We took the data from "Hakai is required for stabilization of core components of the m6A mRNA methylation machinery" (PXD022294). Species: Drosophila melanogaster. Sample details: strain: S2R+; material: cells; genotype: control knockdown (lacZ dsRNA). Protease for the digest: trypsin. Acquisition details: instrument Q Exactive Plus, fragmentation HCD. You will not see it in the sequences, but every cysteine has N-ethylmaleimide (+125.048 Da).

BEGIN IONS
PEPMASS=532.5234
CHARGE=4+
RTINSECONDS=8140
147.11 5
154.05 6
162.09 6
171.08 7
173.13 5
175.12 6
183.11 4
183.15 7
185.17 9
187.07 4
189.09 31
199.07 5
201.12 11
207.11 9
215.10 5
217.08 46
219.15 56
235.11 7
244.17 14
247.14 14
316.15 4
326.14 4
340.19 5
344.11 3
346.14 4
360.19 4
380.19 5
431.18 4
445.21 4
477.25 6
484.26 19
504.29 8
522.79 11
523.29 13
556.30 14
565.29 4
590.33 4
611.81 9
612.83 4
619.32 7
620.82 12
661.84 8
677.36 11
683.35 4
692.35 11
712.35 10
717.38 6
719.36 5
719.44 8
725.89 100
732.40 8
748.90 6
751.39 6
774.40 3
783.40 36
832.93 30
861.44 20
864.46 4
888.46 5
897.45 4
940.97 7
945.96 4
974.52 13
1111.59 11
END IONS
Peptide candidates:
  VFSEVDPIEHIEIDNSRK [99%]
Molecular formula: C93H147N25O32
Monoisotopic mass: 2126.0644 Da
Precursor error: +0.0 ppm
Share of listed intensity explained: 74%
Bonds covered: 14 of 17
Protein's organism: Drosophila melanogaster
Neutral mass: 2126.064 Da
Matched peaks:
147.11 → y1
189.09 → SE-CO internal
199.07 → SE-H2O internal
207.11 → y5+++
215.10 → VD internal
217.08 → SE internal
219.15 → a2
235.11 → FS internal
247.14 → b2
316.15 → SEV internal
340.19 → PIE internal
380.19 → IEH internal
431.18 → SEVD internal
445.21 → b4-H2O
477.25 → PIEH internal
484.26 → y12+++
504.29 → y4
556.30 → y9++
590.33 → PIEHI internal
611.81 → y10-H2O++
619.32 → y5
620.82 → y10++
677.36 → y11++
717.38 → y12-NH3++
725.89 → y12++
732.40 → y6
774.40 → y13-H2O++
783.40 → y13++
832.93 → y14++
861.44 → y7
888.46 → y15-H2O++
897.45 → y15++
940.97 → y16++
974.52 → y8
1111.59 → y9